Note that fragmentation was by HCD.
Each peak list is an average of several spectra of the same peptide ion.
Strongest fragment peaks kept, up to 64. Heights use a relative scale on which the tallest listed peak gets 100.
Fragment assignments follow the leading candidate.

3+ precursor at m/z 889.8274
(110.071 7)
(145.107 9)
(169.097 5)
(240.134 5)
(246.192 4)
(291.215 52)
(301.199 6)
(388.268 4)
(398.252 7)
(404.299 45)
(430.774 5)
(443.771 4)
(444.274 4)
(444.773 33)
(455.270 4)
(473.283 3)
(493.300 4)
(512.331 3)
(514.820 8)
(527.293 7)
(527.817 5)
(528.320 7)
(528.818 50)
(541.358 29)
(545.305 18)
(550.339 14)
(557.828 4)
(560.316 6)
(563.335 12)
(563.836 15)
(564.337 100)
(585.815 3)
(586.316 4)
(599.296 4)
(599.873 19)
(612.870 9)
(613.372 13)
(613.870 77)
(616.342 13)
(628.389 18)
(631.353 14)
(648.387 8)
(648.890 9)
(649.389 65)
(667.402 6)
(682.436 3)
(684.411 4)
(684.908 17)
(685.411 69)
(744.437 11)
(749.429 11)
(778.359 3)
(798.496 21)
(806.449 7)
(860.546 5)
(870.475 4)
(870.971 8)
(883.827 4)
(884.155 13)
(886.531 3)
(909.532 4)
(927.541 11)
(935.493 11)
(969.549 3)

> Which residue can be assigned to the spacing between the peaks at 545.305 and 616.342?
Peak-to-peak difference 71.037; matches alanine (A), residue mass 71.037.

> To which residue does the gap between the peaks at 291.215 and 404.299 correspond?
The gap is 113.084, which matches leucine or isoleucine (L/I), residue mass 113.084.

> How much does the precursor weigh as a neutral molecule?
The neutral mass is 2666.460 Da, from (m/z − 1.00728) × 3.

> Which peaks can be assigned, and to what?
{"y1 +K(+144.10)": 291.22, "y2 +I": 404.30, "y3 +H": 541.36, "y4 +S": 628.39, "y5 +G": 685.41, "y6 +I": 798.50, "y7 +E": 927.54, "y9²⁺ +NE": 585.82, "b4": 545.31, "b5 +A": 616.34, "b6²⁺ +K(+144.10)": 444.77, "b7²⁺ +P": 493.30, "b8²⁺ +A": 528.82, "b9²⁺ +A": 564.34, "b10²⁺ +V": 613.87, "b11²⁺ +A": 649.39, "b12²⁺ +A": 684.91, "b13²⁺ +E": 749.43, "b14²⁺ +N": 806.45, "b15²⁺ +E": 870.97, "b16²⁺ +E": 935.49, "y5-H2O": 667.40, "y7-H2O": 909.53, "y7-H2O²⁺": 455.27, "b3-H2O": 398.25, "b4-H2O": 527.29, "a3": 388.27, "precursor-H2O³⁺": 883.83, "precursor-NH3³⁺": 884.16, "internal PA": 169.10, "internal PAA": 240.13, "internal EAK(+144.10)": 473.28, "internal AK(+144.10)PA": 512.33, "internal SEAK(+144.10)": 560.32, "Imm-H": 110.07, "intact tag": 145.11, "y9²⁺ 13C": 586.32}

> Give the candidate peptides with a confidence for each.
{"(+144.10)-LASEAK(+144.10)PAAVAAENEEIGSHIK(+144.10)": "99%"}

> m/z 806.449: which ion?
The peak at m/z 806.449 is the ion b14²⁺, which here means the first 14 residues (LASEAKPAAVAAEN), charge 2+.